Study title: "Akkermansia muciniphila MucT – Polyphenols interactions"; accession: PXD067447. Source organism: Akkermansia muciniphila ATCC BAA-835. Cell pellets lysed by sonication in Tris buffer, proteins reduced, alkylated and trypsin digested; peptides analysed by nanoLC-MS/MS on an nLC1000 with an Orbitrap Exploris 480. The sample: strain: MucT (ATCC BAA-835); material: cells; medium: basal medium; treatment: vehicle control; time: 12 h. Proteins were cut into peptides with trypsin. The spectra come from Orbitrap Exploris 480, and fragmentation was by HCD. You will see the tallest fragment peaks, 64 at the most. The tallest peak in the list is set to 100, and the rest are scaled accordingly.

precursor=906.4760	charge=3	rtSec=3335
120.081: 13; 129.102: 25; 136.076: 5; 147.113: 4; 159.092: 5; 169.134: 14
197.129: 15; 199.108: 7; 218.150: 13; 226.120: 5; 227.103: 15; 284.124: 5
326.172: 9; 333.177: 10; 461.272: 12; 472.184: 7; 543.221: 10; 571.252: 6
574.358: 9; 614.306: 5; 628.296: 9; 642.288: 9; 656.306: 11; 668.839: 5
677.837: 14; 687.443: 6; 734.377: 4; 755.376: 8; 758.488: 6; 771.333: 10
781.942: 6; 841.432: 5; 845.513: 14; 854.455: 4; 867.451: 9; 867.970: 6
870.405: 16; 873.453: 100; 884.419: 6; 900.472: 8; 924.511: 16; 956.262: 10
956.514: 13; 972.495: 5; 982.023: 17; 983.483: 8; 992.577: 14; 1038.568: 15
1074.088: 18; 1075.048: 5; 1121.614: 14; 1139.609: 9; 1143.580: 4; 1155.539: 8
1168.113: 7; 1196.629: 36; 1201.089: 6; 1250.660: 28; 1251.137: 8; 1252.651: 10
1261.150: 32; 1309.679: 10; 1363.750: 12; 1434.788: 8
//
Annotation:
m/z 873.453: y25 3+
m/z 1196.629: y23 2+
m/z 1261.150: y24 2+
m/z 1250.660: y11
m/z 129.102: y1-H2O
m/z 1074.088: y20 2+
m/z 982.023: y18 2+
m/z 924.511: y17 2+
m/z 870.405: b9
m/z 197.129: b2
m/z 227.103: PE internal
m/z 1038.568: y19 2+
m/z 677.837: b14 2+
m/z 992.577: y9
m/z 169.134: a2
m/z 1121.614: y10
m/z 845.513: y8
m/z 218.150: y2
m/z 120.081: F immonium
m/z 461.272: y4
m/z 1363.750: y12
m/z 333.177: y3
m/z 1309.679: y25 2+
m/z 543.221: PEGGMA internal
m/z 1252.651: y24-NH3 2+
m/z 326.172: b3
m/z 642.288: b7
m/z 574.358: y5
m/z 1139.609: y21 2+
m/z 755.376: b8
m/z 1434.788: y13
m/z 1155.539: b12
m/z 900.472: parent-H2O 3+
m/z 983.483: b10
m/z 1168.113: y22 2+
m/z 199.108: PE-CO internal
m/z 472.184: PEGGM internal
m/z 687.443: y6
m/z 867.970: y16 2+
m/z 781.942: y14 2+
m/z 571.252: b6
m/z 758.488: y7
m/z 284.124: PEG internal
m/z 668.839: b14-H2O 2+
m/z 147.113: y1
m/z 734.377: b15 2+
Best candidate: VPEGGMAIDIGDKAIEEFSAIIKDAK
Certainty: confident, 99%
Modifications: none
Calculated monoisotopic mass: 2716.3993 Da
Cleavages seen: 24 of 25
From protein: Phosphoglycerate kinase (pgk, B2UKW8)
Organism: Akkermansia muciniphila